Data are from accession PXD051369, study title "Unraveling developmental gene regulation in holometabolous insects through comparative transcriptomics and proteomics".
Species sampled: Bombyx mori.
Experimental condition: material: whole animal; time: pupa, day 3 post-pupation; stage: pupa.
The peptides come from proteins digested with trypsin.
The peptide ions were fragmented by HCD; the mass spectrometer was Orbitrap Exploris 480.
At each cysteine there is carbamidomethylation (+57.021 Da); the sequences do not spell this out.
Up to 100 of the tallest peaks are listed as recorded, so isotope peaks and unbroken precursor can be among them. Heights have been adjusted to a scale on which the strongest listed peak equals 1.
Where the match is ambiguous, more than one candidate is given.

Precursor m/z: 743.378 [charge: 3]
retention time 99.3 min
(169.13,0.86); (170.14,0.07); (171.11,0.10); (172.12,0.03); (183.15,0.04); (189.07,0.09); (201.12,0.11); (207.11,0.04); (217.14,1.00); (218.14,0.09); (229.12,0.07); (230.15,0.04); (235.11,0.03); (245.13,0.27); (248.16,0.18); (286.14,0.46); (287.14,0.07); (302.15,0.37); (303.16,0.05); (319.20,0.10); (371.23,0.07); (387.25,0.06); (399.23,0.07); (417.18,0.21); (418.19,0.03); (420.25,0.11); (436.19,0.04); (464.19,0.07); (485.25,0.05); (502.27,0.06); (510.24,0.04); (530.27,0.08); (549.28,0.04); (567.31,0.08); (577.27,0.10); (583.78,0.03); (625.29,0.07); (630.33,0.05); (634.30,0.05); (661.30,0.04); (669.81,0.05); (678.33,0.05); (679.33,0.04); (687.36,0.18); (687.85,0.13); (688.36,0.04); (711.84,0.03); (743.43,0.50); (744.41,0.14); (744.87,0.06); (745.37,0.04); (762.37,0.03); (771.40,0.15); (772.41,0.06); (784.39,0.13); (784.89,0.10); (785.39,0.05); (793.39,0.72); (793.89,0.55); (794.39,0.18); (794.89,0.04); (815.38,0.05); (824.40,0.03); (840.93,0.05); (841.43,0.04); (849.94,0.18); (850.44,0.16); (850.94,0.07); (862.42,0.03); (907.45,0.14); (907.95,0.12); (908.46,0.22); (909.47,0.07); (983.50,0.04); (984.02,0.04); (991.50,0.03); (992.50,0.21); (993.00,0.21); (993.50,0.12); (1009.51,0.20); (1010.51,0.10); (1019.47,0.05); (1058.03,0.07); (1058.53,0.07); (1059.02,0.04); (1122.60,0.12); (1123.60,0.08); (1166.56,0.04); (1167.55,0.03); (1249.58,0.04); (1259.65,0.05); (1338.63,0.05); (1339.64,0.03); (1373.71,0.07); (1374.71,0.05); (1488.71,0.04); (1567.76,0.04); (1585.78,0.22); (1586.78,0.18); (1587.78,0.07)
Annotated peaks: 248.16 y2; 319.20 y3; 420.25 y4; 567.31 y5; 771.40 y7; 908.46 y8; 1009.51 y9; 1122.60 y10; 1259.65 y11; 630.33 y11++; 1373.71 y13; 687.36 y13++; 1585.78 y15; 793.39 y15++; 849.94 y16++; 907.45 y17++; 992.50 y19++; 1058.03 y20++; 245.13 b2; 302.15 b3; 530.27 b5; 230.15 y2-H2O; 991.50 y9-H2O; 1567.76 y15-H2O; 784.39 y15-H2O++; 840.93 y16-H2O++; 983.50 y19-H2O++; 217.14 a2; 502.27 a5; 171.11 int. GL; 189.07 int. MG; 201.12 int. LD-CO; 229.12 int. LD; 286.14 int. GLD; 399.23 int. GLDL; 417.18 int. MGLD; 464.19 int. PDGGH; 577.27 int. PDGGHL; 218.14 a2 isotope; 287.14 int. GLD isotope; 303.16 b3 isotope; 418.19 int. MGLD isotope; 687.85 y13++ isotope; 688.36 y13++ 2nd isotope; 772.41 y7 isotope; 784.89 y15-H2O++ isotope; 785.39 y15-H2O++ 2nd isotope; 793.89 y15++ isotope; 794.39 y15++ 2nd isotope; 794.89 y15++ 3rd isotope; 841.43 y16-H2O++ isotope; 850.44 y16++ isotope; 850.94 y16++ 2nd isotope; 907.95 y17++ isotope; 909.47 y8 isotope; 993.00 y19++ isotope; 993.50 y19++ 2nd isotope; 1010.51 y9 isotope; 1058.53 y20++ isotope; 1059.02 y20++ 2nd isotope; 1123.60 y10 isotope; 1374.71 y13 isotope; 1586.78 y15 isotope; 1587.78 y15 2nd isotope
Peptide candidates:
1. IMGLDLPDGGHLTHGFFTATK, 0.99
PTMs: none; Chemical formula: C101H154N26O29S; Calculated mass: 2227.1096 Da; Matched intensity: 76%; Residues whose order the peaks leave open: P7-D8, G15-F16, T20-K21